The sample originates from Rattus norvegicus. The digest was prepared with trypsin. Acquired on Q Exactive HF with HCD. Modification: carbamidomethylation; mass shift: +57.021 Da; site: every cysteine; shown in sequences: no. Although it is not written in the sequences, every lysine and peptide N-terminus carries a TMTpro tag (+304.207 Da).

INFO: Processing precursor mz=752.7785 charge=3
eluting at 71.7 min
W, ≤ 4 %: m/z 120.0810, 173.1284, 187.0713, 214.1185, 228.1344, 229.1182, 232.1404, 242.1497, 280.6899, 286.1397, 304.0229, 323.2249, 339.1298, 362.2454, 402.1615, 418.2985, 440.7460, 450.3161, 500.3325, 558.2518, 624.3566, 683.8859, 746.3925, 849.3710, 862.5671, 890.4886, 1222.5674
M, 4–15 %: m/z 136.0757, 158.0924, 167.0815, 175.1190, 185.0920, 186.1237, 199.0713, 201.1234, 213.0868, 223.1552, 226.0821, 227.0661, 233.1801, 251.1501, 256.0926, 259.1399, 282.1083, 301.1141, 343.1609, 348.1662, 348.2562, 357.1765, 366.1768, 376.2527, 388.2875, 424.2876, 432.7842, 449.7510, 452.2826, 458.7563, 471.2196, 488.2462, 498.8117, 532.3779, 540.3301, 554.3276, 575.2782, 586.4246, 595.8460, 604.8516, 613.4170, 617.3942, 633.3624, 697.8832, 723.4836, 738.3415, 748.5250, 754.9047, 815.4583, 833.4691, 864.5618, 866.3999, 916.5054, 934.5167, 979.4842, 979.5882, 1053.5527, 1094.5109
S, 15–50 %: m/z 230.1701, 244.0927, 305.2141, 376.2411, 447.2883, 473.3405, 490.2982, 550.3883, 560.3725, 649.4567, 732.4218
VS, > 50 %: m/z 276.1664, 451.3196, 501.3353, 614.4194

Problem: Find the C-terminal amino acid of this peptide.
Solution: It is lysine (K).

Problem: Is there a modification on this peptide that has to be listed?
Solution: No modification to report.

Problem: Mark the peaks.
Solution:
mz,ion
451.3196,y1 +K
550.3883,y2 +V
649.4567,y3 +V
748.5250,y4 +V
862.5671,y5 +N
501.3353,b2 +PV
614.4194,b3 +I
376.2411,b4++ +H
864.5618,b5 +I
432.7842,b5++
979.5882,b6 +D
490.2982,b6++
554.3276,b7++ +Q
604.8516,b8++ +T
633.3624,b9++ +G
697.8832,b10++ +E
754.9047,b11++ +N
532.3779,y2-H2O
595.8460,b8-H2O++
624.3566,b9-H2O++
746.3925,b11-NH3++
473.3405,a2
586.4246,a3
186.1237,int. NV-CO
187.0713,int. GE
201.1234,int. ID-CO
214.1185,int. NV
223.1552,int. IH-CO
229.1182,int. ID
244.0927,int. DQ
251.1501,int. IH
301.1141,int. GEN
343.1609,int. ENV
357.1765,int. IDQ
366.1768,int. HID
402.1615,int. DQTG
305.2141,cleaved tag

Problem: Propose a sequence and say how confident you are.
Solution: PVIHIDQTGENVVVK - near certain